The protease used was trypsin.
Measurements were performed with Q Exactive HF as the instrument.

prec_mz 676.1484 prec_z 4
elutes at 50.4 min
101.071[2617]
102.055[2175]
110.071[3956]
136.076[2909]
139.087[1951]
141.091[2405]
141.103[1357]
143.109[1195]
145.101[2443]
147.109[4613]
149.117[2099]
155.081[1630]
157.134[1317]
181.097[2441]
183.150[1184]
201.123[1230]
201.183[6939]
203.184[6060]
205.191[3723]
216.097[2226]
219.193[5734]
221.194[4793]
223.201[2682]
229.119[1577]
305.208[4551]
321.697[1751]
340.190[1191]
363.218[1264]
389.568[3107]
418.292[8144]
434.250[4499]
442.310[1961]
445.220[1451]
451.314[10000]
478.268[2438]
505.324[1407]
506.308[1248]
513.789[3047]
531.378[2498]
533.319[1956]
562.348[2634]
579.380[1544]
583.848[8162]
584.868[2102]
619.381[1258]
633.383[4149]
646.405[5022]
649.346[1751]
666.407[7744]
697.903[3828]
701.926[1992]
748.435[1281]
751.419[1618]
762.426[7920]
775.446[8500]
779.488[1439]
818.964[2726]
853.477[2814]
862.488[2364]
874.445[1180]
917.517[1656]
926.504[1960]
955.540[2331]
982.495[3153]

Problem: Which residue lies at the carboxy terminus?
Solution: Lysine, symbol K.

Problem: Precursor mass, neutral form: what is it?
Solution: Multiplying (m/z − 1.00728) by 4 gives a neutral mass of 2700.564 Da.

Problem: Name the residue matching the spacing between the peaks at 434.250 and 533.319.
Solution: For a gap of 99.069, the match is valine (V), with residue mass 99.068.

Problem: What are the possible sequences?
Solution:
1. (itraq8)-EVSNK(itraq8)VEELSQALSQK(itraq8) [0.90]

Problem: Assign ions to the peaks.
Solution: imm. Q at 101.071, imm. E at 102.055, cleaved tag at 305.208, b1 at 434.250, y1 at 451.314, a2 at 505.324, b2 at 533.319, y2-NH3 at 562.348, y2 at 579.380, b5^2+ at 583.848, b6^2+ at 633.383, y3 at 666.407, b7^2+ at 697.903, b8^2+ at 762.426, y4 at 779.488, b9^2+ at 818.964, b10-H2O^2+ at 853.477, b10^2+ at 862.488, b11-H2O^2+ at 917.517, b11^2+ at 926.504

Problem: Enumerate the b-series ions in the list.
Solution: b1, b2, b5, b6, b7, b8, b9, b10 and b11.

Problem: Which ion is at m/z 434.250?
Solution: Assignment for m/z 434.250: b1, i.e. the first residue (E), charge 1+.

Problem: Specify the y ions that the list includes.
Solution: y1, y2, y3 and y4.

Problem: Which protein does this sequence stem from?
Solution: Golgin B1 (GOLGB1, A0A452GBN0), residues 859 to 874 (shared; other genes: 3).